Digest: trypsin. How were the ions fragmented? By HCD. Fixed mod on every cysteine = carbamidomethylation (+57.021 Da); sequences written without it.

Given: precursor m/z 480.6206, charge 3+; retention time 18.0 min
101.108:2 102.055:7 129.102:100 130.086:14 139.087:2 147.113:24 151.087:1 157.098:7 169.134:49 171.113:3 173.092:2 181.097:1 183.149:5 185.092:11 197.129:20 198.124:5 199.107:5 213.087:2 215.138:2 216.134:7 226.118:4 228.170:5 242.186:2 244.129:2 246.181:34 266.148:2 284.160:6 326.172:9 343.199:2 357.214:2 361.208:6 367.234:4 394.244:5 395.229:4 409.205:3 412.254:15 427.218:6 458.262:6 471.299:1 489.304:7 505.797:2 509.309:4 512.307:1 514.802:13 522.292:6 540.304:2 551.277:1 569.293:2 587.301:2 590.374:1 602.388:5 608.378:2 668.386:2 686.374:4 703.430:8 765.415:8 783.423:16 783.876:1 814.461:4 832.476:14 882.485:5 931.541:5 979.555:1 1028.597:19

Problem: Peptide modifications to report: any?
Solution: No reportable modification.

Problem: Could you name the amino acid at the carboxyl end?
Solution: Lysine, i.e. K.

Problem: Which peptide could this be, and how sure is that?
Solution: KSPVPVETLKDVK (99%)

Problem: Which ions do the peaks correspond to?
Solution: y1 147.113 | y2 246.181 | y3 361.208 | y4 489.304 | y5 602.388 | y6 703.430 | y7 832.476 | y8 931.541 | y9 1028.597 | y9++ 514.802 | b2 216.134 | b3++ 157.098 | b4 412.254 | b5 509.309 | b6 608.378 | y1-H2O 129.102 | y1-NH3 130.086 | y2-H2O 228.170 | y3-H2O 343.199 | y4-H2O 471.299 | y7-H2O 814.461 | y9-H2O++ 505.797 | b2-H2O 198.124 | b2-NH3 199.107 | b4-H2O 394.244 | b4-NH3 395.229 | a1 101.108 | PV-CO internal 169.134 | SP internal 185.092 | PV internal 197.129 | TL internal 215.138 | LK internal 242.186 | KD internal 244.129 | SPV-H2O internal 266.148 | SPV internal 284.160 | PVE internal 326.172 | LKD internal 357.214 | PVET internal 427.218 | TLKD internal 458.262 | PVPVE internal 522.292 | PVETL internal 540.304 | E immonium 102.055

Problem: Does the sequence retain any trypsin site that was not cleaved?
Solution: 2, namely after K1 and K10.

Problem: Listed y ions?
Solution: y1, y2, y3, y4, y5, y6, y7, y8 and y9.

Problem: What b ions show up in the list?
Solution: b2, b3, b4, b5 and b6.

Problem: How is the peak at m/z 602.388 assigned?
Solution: At m/z 602.388: y5, corresponding to the last 5 residues (LKDVK), charge 1+.